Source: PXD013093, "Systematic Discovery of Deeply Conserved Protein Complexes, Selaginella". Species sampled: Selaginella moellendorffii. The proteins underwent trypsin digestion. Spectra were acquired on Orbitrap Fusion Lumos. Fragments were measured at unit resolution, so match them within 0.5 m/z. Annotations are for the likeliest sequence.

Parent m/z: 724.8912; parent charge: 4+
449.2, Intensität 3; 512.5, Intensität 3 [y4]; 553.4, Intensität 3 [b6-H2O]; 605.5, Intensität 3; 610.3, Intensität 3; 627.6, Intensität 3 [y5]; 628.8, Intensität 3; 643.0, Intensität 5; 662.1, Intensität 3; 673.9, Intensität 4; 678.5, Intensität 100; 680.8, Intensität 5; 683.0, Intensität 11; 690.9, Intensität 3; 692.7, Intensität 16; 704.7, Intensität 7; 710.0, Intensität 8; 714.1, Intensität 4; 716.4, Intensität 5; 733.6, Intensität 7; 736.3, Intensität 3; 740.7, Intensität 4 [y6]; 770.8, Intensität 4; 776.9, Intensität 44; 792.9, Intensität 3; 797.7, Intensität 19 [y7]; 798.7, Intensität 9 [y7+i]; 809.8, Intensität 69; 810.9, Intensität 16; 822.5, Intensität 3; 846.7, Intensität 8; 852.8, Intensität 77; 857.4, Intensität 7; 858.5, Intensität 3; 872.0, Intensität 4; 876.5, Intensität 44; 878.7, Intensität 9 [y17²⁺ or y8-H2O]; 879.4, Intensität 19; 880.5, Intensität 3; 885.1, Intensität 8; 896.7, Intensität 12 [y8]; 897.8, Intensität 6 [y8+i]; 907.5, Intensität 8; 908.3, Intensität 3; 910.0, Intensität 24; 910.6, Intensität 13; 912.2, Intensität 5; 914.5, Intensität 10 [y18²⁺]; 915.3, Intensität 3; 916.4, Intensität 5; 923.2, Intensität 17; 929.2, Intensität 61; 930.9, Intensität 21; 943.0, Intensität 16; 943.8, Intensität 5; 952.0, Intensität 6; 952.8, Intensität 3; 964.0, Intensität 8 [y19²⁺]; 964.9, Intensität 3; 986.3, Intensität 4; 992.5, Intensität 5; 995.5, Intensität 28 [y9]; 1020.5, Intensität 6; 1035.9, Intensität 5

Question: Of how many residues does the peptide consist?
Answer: A total of 29 residues.

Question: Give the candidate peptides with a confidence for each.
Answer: IGTAEVESALVAHPLAAEAAVVGIDHEVK - 99%

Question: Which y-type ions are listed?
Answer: y4, y5, y6, y7, y8, y9, y18 and y19.

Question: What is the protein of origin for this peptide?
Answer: Acetyl-coenzyme A synthetase (SELMODRAFT_165668, D8QVV8), residues 548 to 576 (not unique: other genes encoding it, 1).